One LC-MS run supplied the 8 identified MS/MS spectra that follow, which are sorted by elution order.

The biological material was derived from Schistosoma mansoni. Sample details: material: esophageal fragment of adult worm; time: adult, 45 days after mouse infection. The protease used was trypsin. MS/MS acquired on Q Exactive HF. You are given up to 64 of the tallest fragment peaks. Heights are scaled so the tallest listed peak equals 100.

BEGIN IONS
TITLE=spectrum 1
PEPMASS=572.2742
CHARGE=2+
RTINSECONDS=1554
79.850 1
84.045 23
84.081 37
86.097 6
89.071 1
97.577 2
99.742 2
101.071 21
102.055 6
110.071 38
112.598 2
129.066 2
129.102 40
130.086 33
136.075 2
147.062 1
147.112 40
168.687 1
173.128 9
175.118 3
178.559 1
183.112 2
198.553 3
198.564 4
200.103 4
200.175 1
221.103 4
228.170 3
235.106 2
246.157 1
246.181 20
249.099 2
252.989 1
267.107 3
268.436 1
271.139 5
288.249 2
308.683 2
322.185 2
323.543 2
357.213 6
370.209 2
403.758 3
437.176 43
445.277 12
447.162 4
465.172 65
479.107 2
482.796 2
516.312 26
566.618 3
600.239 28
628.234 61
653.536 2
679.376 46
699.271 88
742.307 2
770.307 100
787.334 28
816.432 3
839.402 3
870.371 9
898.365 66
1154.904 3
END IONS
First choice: [Gln->pyro-Glu]-QSEHYAAQVK - almost certain, 99%
Share of listed intensity explained: 89% | Precursor neutral mass: 1142.534 Da | Stretches of unproven order: Q1-E3
Fragment assignments: 84.045 = a1 | 84.081 = immonium K-17 | 101.071 = immonium Q | 102.055 = immonium E | 110.071 = immonium H | 129.102 = y1-18 | 130.086 = y1-17 | 136.075 = immonium Y | 147.112 = y1 | 200.103 = internal-AQ | 228.170 = y2-18 | 235.106 = internal-YA | 246.181 = y2 | 249.099 = internal-EH-18 | 267.107 = internal-EH | 271.139 = internal-AAQ | 357.213 = y3-17 | 370.209 = internal-AAQV | 437.176 = a4 | 445.277 = y4 | 447.162 = b4-18 | 465.172 = b4 | 516.312 = y5 | 600.239 = a5 | 628.234 = b5 | 679.376 = y6 | 699.271 = b6 | 770.307 = b7 | 816.432 = y7 | 870.371 = a8 | 898.365 = b8

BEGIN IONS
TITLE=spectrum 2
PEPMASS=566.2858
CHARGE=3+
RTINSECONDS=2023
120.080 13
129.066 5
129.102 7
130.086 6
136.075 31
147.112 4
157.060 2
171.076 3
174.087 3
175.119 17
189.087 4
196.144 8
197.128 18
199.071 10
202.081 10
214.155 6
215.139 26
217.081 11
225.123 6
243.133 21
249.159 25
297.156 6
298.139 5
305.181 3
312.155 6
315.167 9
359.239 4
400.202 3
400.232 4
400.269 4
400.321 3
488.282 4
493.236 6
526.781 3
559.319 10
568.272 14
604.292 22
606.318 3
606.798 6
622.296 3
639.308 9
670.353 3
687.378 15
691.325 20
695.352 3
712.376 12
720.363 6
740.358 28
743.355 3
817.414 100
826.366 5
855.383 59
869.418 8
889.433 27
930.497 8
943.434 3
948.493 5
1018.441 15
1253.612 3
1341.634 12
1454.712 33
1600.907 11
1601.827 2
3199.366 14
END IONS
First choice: LELEC[Carbamidomethyl]SPRPPNSAAR - highly likely, 90%
Share of listed intensity explained: 20% | Precursor neutral mass: 1695.836 Da | Stretches of unproven order: L1-E2, S6-R8, P9-A14
Fragment assignments: 175.119 = y1 | 215.139 = a2 | 225.123 = b2-18 | 243.133 = b2 | 493.236 = b8^2+ | 526.781 = y10^2+ | 606.798 = y11^2+ | 695.352 = y7-17 | 712.376 = y7 | 948.493 = y9-17 | 1341.634 = y12 | 1454.712 = y13
Probable co-eluting peptide: NSLPNLSSGSR (2+), giving 202.081 = b2 | 315.167 = b3 | 606.318 = y6 | 720.363 = y7 | 817.414 = y8 | 930.497 = y9

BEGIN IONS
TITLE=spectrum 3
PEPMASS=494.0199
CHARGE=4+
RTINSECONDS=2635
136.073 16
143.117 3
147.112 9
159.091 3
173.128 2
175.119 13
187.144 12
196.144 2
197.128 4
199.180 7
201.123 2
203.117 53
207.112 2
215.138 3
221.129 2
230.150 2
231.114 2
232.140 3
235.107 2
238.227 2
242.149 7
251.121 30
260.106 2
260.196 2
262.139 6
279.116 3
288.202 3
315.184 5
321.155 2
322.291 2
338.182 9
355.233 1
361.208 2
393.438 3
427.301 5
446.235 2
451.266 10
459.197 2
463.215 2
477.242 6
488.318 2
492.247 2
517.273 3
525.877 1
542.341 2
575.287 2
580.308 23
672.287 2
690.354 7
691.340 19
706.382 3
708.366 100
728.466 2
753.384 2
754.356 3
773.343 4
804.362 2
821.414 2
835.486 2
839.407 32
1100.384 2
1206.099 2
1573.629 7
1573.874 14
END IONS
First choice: IQIIPSKEDDKTIMVDK - highly likely, 90%
Share of listed intensity explained: 7% | Precursor neutral mass: 1972.050 Da | Stretches of unproven order: I1-Q2, P5-K11, T12-I13
Fragment assignments: 147.112 = y1 | 242.149 = b2 | 262.139 = y2 | 355.233 = b3 | 361.208 = y3 | 492.247 = y4 | 706.382 = y6 | 753.384 = y13^2+
Probable co-eluting peptide: FMQELYR (2+), giving 175.119 = y1 | 279.116 = b2 | 338.182 = y2 | 451.266 = y3 | 580.308 = y4 | 708.366 = y5 | 839.407 = y6

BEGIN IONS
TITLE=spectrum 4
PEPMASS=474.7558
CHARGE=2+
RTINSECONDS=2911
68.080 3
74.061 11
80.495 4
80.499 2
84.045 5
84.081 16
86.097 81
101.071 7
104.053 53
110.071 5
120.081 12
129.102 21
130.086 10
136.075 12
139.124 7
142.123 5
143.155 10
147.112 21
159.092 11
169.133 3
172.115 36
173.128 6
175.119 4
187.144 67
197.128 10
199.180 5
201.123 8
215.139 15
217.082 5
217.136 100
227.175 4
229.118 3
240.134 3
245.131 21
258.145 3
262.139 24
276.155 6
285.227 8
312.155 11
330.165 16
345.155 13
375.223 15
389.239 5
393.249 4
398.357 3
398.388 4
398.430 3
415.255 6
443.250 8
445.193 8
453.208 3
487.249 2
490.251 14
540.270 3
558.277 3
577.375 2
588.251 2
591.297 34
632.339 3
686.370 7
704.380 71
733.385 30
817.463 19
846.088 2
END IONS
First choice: MLLTDIDK - almost certain, 99%
Share of listed intensity explained: 74% | Precursor neutral mass: 947.497 Da | Stretches of unproven order: none
Fragment assignments: 74.061 = immonium T | 84.081 = immonium K-17 | 86.097 = immonium L/I | 104.053 = immonium M | 129.102 = y1-18 | 130.086 = y1-17 | 147.112 = y1 | 187.144 = internal-LT-28 | 197.128 = internal-LT-18 | 199.180 = internal-LL-28 | 201.123 = internal-DI-28 | 215.139 = internal-LT | 217.082 = internal-TD | 217.136 = a2 | 227.175 = internal-LL | 229.118 = internal-DI | 245.131 = b2 | 262.139 = y2 | 312.155 = internal-LTD-18 | 330.165 = internal-LTD | 375.223 = y3 | 443.250 = internal-LLTD | 445.193 = internal-TDID | 490.251 = y4 | 591.297 = y5 | 686.370 = y6-18 | 704.380 = y6 | 817.463 = y7

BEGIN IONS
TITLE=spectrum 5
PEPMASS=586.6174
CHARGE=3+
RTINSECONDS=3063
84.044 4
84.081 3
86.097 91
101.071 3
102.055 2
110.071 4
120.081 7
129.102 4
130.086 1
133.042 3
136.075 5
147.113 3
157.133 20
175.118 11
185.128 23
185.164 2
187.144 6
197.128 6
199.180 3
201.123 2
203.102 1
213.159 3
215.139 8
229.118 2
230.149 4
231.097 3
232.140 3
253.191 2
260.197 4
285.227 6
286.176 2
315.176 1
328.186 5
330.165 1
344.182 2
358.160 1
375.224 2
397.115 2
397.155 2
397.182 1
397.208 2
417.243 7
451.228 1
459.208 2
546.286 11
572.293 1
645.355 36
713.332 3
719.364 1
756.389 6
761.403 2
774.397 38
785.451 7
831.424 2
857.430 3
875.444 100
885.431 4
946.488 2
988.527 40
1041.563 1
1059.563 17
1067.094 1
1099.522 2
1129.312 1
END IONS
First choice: GIQSC[Carbamidomethyl]LSWIHQTDGR - highly likely, 90%
Share of listed intensity explained: 23% | Precursor neutral mass: 1756.830 Da | Stretches of unproven order: G1-L6, S7-I9, H10-D13
Fragment assignments: 84.044 = immonium Q-17 | 86.097 = immonium L/I | 101.071 = immonium Q | 110.071 = immonium H | 133.042 = immonium C(cam) | 175.118 = y1 | 232.140 = y2 | 713.332 = y6 | 1099.522 = y9
Probable co-eluting peptide: LAITEVELER (2+), giving 185.128 = b2 | 417.243 = y3 | 546.286 = y4 | 645.355 = y5 | 774.397 = y6 | 875.444 = y7 | 988.527 = y8 | 1059.563 = y9

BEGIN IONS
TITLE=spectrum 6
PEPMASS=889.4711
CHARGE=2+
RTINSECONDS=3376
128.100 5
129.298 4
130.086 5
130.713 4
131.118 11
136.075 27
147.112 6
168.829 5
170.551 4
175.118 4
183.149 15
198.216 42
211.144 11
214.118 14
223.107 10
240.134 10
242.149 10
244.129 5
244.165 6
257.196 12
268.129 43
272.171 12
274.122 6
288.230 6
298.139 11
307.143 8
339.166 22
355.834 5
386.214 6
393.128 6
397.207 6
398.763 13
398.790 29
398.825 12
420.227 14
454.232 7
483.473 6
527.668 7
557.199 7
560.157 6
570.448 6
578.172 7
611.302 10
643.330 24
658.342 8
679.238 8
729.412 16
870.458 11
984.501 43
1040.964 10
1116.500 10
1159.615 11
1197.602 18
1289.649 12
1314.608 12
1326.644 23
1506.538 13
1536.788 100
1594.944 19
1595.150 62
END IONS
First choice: IQPLENVNQVAWNPR - almost certain, 99%
Share of listed intensity explained: 30% | Precursor neutral mass: 1776.928 Da | Stretches of unproven order: I1-Q2, P3-L4, N6-V7, Q9-V10, A11-W12
Fragment assignments: 175.118 = y1 | 242.149 = b2 | 272.171 = y2 | 386.214 = y3 | 454.232 = internal-PLEN | 643.330 = y5 | 870.458 = y7 | 984.501 = y8 | 1197.602 = y10 | 1326.644 = y11 | 1536.788 = y13

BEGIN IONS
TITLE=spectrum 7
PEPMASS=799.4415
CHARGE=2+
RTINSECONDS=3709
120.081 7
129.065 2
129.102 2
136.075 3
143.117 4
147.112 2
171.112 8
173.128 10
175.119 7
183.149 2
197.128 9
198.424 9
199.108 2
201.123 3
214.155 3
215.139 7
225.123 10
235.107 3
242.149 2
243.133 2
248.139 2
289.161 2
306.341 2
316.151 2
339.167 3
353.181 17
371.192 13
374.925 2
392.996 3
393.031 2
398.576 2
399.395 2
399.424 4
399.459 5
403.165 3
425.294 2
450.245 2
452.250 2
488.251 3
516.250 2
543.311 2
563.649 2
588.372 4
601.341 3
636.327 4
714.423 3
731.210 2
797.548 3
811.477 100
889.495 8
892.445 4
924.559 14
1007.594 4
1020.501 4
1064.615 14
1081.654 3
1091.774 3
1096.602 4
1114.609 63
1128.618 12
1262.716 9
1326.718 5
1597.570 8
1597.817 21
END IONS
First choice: GLTPTGM[Oxidation]LPLGALAGGR - almost certain, 98%
Share of listed intensity explained: 42% | Precursor neutral mass: 1596.868 Da | Stretches of unproven order: G1-L2, P4-T5, G6-M7, G11-A14
Fragment assignments: 143.117 = a2 | 171.112 = b2 | 175.119 = y1 | 242.149 = internal-LGA | 289.161 = y3 | 403.165 = internal-PTGM[Oxidation] | 452.250 = b5-18 | 516.250 = internal-PTGM[Oxidation]L | 601.341 = y7 | 714.423 = y8 | 811.477 = y9 | 924.559 = y10 | 1007.594 = y11-64 | 1064.615 = y12-64 | 1128.618 = y12 | 1262.716 = y14-64 | 1326.718 = y14
Probable co-eluting peptide: SIDFDQQQWQFR (2+), giving 201.123 = b2 | 316.151 = b3 | 450.245 = y3 | 636.327 = y4 | 892.445 = y6 | 1020.501 = y7

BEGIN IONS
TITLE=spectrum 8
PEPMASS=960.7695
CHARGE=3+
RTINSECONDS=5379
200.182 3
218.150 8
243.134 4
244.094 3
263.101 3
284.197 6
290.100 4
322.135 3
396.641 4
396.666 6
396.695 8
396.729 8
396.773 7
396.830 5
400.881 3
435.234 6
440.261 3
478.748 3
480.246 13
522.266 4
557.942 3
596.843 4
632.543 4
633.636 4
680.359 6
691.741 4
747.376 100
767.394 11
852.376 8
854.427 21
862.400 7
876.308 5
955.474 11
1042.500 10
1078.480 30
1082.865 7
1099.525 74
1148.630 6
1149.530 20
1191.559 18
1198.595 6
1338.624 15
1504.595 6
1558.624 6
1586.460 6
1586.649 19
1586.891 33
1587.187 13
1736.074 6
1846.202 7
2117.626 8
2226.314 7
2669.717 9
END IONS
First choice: ISSDEFLTAWNDYFLSEDPQSPYR - highly likely, 90%
Share of listed intensity explained: 31% | Precursor neutral mass: 2879.287 Da | Stretches of unproven order: I1-Y13, S16-E17, P19-Q20, P22-R24
Fragment assignments: 290.100 = internal-SSD | 435.234 = y3 | 522.266 = y4 | 747.376 = y6 | 862.400 = y7 | 1078.480 = y9 | 1191.559 = y10 | 1338.624 = y11
Probable co-eluting peptide: GILEYTEDEVVSSDFVGSTSSSIFDAK (3+), giving 218.150 = y2 | 284.197 = b3 | 480.246 = y4 | 680.359 = y6 | 767.394 = y7 | 854.427 = y8 | 955.474 = y9 | 1042.500 = y10 | 1099.525 = y11 | 1149.530 = b10 | 1198.595 = y12